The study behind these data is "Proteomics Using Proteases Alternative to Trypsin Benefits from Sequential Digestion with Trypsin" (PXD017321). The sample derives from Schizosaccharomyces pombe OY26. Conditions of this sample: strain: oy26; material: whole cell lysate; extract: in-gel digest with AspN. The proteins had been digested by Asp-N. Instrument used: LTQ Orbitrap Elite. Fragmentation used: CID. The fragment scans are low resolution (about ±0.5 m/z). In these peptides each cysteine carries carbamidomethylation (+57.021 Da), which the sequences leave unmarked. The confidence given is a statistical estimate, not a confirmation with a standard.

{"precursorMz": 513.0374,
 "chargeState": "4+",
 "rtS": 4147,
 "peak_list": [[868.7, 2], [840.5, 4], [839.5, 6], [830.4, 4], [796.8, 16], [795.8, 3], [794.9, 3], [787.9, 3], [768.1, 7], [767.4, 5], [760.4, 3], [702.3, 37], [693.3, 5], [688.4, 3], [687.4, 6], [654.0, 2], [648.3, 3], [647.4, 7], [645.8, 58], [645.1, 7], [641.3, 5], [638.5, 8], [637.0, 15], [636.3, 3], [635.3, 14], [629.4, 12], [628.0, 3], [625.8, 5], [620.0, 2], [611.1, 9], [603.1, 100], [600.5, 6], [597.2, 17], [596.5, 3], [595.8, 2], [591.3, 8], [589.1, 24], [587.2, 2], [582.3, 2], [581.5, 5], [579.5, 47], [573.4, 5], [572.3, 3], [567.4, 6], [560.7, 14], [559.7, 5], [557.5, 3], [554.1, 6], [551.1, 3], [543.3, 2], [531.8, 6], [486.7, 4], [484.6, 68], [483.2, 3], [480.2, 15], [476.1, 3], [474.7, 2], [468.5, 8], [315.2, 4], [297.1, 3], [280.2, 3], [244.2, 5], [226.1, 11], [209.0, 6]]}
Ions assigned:
- 600.5: y5
- 687.4: y6
- 589.1: y10++
- 645.8: y11++
- 702.3: y12++
- 839.5: y15++
- 579.5: y16+++
- 603.1: y17+++
- 244.2: b2
- 315.2: b3
- 647.4: b7
- 760.4: b8
- 635.3: b18+++
- 226.1: b2-H2O
- 648.3: b7 13C
- 688.4: y6 13C
Top candidate: DKAGSGMILSRFVSPRSIK
Estimated probability: 99%
Modified residues: none
Formula: C89H153N27O26S
Cleavages seen: 9 of 18
Source protein: Probable delta-1-pyrroline-5-carboxylate dehydrogenase (SPBC24C6.04, O74766)
Taxon: Schizosaccharomyces pombe
Neutral mass: 2048.120 Da
Order not shown by the fragments: D1-K2, S5-M7, S10-V13, P15-I18